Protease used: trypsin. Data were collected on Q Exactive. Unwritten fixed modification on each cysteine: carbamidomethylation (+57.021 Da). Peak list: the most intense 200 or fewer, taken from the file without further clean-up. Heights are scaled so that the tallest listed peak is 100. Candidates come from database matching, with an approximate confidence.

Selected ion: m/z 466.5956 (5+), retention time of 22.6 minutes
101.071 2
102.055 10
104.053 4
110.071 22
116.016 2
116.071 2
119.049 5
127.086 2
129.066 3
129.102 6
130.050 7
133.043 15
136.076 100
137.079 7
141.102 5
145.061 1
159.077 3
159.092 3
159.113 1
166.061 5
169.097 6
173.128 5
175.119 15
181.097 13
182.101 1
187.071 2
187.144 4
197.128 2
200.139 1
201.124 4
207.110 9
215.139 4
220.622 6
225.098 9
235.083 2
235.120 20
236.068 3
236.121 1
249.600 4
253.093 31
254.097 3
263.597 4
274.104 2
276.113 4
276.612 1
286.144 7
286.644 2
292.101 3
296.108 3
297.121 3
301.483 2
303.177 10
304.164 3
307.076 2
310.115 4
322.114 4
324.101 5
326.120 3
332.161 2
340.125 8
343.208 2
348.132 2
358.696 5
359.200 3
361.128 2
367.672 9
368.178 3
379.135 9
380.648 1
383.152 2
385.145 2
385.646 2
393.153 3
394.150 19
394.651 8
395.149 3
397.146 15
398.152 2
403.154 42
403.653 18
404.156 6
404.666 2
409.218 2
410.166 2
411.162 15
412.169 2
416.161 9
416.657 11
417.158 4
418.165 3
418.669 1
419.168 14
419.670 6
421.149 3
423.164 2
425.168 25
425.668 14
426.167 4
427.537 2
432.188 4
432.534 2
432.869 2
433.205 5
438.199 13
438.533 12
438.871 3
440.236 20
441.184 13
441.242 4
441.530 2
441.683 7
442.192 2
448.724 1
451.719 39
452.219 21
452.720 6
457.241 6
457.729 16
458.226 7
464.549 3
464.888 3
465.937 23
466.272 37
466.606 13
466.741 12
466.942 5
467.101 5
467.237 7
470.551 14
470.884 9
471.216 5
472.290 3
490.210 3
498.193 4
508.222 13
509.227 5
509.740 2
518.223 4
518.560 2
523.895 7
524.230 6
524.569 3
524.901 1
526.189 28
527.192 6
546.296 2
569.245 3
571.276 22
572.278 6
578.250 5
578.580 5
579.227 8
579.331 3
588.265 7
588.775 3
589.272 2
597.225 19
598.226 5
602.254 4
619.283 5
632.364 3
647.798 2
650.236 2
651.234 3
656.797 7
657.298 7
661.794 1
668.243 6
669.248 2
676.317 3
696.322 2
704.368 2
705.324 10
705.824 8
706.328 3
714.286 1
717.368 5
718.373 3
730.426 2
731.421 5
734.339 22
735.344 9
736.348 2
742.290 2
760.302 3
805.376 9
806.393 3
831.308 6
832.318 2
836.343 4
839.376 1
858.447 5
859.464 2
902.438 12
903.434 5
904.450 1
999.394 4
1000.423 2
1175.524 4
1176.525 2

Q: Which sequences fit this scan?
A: DHSGEAYCPHSADPAYMHQR
Estimated confidence: 99%

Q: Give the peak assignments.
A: imm(Q) at 101.071; imm(E) at 102.055; imm(M) at 104.053; imm(H) at 110.071; imm(C(cam)) at 133.043; imm(Y) at 136.076; imm(Y) M+1 at 137.079; internal-PA-CO at 141.102; internal-SG at 145.061; internal-SA at 159.077; internal-PA at 169.097; y1 at 175.119; internal-GE at 187.071; y3++ at 220.622; a2 at 225.098; b2-H2O at 235.083; internal-PH at 235.120; internal-PH M+1 at 236.121; b2 at 253.093; b2 M+1 at 254.097; b5++ at 263.597; internal-SGE at 274.104; y4++ at 286.144; y4++ M+1 at 286.644; internal-YC-CO at 296.108; y7+++ at 301.483; y2 at 303.177; b3-H2O at 322.114; internal-YC at 324.101; internal-PAY at 332.161; b3 at 340.125; y5++ at 367.672; b4-H2O at 379.135; b7++ at 380.648; internal-CPH at 395.149; b4 at 397.146; b4 M+1 at 398.152; internal-HSGE at 411.162; internal-HSGE M+1 at 412.169; y11+++ at 438.199; y11+++ M+1 at 438.533; y11+++ M+2 at 438.871; y3 at 440.236; y3 M+1 at 441.242; y7++ at 451.719; y7++ M+1 at 452.219; y7++ M+2 at 452.720; y12+++ at 470.551; y12+++ M+1 at 470.884; y12+++ M+2 at 471.216; a5 at 498.193; y13+++ at 523.895; y13+++ M+1 at 524.230; y13+++ M+2 at 524.569; y13+++ M+3 at 524.901; b5 at 526.189; b5 M+1 at 527.192; y4 at 571.276; y4 M+1 at 572.278; y14+++ at 578.250; y14+++ M+1 at 578.580; y10++ at 588.265; b6 at 597.225; b6 M+1 at 598.226; y11++ at 656.797; y11++ M+1 at 657.298; y12-H2O++ at 696.322; y12++ at 705.324; y12++ M+1 at 705.824; y12++ M+2 at 706.328; y5 at 734.339; y5 M+1 at 735.344; y5 M+2 at 736.348; y6 at 805.376; y7 at 902.438; y7 M+1 at 903.434; y8-NH3 at 1000.423; y10 at 1175.524; y10 M+1 at 1176.525

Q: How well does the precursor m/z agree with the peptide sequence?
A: The calculated m/z equals 466.5960; accordingly, the error equals -0.9 ppm.

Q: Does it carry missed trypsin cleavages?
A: None present.

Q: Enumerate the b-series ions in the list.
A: b2, b3, b4, b5, b6 and b7.

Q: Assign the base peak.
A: That peak, m/z 136.076, is imm(Y): the immonium ion of tyrosine.